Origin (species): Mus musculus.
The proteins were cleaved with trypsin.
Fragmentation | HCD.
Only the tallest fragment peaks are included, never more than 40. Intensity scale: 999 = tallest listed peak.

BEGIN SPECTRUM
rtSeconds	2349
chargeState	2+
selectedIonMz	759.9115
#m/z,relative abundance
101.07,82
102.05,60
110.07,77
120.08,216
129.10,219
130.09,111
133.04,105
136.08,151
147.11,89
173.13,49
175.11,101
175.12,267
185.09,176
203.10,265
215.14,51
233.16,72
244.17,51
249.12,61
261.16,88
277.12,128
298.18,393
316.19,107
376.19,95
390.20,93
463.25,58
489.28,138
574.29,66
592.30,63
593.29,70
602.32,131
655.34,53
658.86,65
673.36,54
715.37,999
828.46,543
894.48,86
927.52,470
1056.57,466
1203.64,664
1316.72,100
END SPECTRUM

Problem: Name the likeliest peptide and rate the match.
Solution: TTIFEVLPEKADR
Chance of being right: 99%

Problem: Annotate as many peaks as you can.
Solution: y6 715.37, y10 1203.64, y7 828.46, y8 927.52, y9 1056.57, b3-H2O 298.18, y1 175.12, b2 203.10, Imm-F 120.08, b2-H2O 185.09, y4 489.28, y10(2+) 602.32, internal FE 277.12, b3 316.19, a2 175.11, y11 1316.72, internal FEV 376.19, internal IFE 390.20, internal IF 261.16, internal IF-CO 233.16, b5-H2O 574.29, y11(2+) 658.86, b5 592.30, internal FE-CO 249.12, Imm-E 102.05, b4 463.25, b6-H2O 673.36, internal TI 215.14

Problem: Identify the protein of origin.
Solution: Serotransferrin (Tf, Q921I1), residues 227 to 239; the same sequence is also encoded elsewhere (other genes: 1).

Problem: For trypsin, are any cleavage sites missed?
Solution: Missed cleavages: 1; C-terminal to K10.